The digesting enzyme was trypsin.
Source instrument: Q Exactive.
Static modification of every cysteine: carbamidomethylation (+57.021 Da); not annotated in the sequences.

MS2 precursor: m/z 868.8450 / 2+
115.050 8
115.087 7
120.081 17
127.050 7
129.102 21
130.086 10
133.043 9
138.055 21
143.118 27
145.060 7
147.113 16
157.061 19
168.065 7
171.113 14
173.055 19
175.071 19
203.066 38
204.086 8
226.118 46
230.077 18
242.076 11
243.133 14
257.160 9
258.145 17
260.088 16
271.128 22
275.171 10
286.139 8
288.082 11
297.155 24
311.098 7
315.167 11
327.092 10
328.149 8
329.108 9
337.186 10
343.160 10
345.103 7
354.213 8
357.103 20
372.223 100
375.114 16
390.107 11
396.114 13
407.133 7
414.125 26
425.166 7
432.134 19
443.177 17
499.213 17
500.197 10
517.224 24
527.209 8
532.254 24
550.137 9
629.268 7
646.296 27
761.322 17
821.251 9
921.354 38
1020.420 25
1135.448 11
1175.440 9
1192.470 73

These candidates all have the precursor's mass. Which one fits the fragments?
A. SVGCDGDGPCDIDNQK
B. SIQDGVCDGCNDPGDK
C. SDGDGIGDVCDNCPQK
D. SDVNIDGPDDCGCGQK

C, peptide SDGDGIGDVCDNCPQK. Matched b and y ions per candidate: 2 for A, 1 for B, 14 for C and 3 for D.

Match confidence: 0.99
Annotated peaks:
mz,ion
147.11,y1 +K
275.17,y2 +Q
372.22,y3 +P
532.25,y4 +C
646.30,y5 +N
761.32,y6 +D
921.35,y7 +C
1020.42,y8 +V
1135.45,y9 +D
1192.47,y10 +G
203.07,b2 +SD
260.09,b3 +G
375.11,b4 +D
432.13,b5 +G
129.10,y1-H2O
130.09,y1-NH3
257.16,y2-H2O
258.15,y2-NH3
354.21,y3-H2O
629.27,y5-NH3
1175.44,y10-NH3
242.08,b3-H2O
357.10,b4-H2O
414.13,b5-H2O
527.21,b6-H2O
175.07,a2
143.12,internal GI-CO
145.06,internal DG-CO
171.11,internal GI
173.06,internal DG
226.12,internal PQ
230.08,internal DN
286.14,internal DGI
288.08,internal DGD
343.16,internal GDGI
345.10,internal DGDG
390.11,internal CDN
550.14,internal CDNC
133.04,imm C(cam)